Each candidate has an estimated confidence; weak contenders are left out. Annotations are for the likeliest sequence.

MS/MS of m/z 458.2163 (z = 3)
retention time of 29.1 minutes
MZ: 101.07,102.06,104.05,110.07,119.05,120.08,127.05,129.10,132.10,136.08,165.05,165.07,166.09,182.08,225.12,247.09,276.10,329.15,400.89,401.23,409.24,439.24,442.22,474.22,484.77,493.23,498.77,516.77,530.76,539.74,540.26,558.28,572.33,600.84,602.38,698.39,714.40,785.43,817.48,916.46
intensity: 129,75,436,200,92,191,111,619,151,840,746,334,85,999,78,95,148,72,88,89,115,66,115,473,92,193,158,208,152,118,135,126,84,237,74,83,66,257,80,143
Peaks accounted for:
ion	m/z
y1 +Y	182.08
b2 +M(+15.99)Q	276.10
b9^2+	474.22
b10^2+ +I	530.76
y10-H2O^2+	540.26
immonium Q	101.07
immonium M	104.05
immonium Y	136.08
Proposed peptide: M(+15.99)QSGRKGADIMY, 90%
Mods: oxidation on M1 | Formula: C56H93N17O19S2 | Calculated mass: 1371.6275 Da | Error: -0.3 ppm | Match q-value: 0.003 | Precursor neutral mass: 1371.627 Da

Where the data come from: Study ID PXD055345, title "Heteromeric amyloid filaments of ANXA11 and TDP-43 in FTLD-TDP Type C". This one is from Homo sapiens. Conditions of this sample: material: prefrontal cortex, sarkosyl-insoluble filament extract; clinical group: FTLD-TDP type C; extract: sarkosyl-insoluble, chymotrypsin digest; fraction: 4. Proteins were cut into peptides with chymotrypsin. Spectra from Q Exactive Plus, fragmentation method HCD.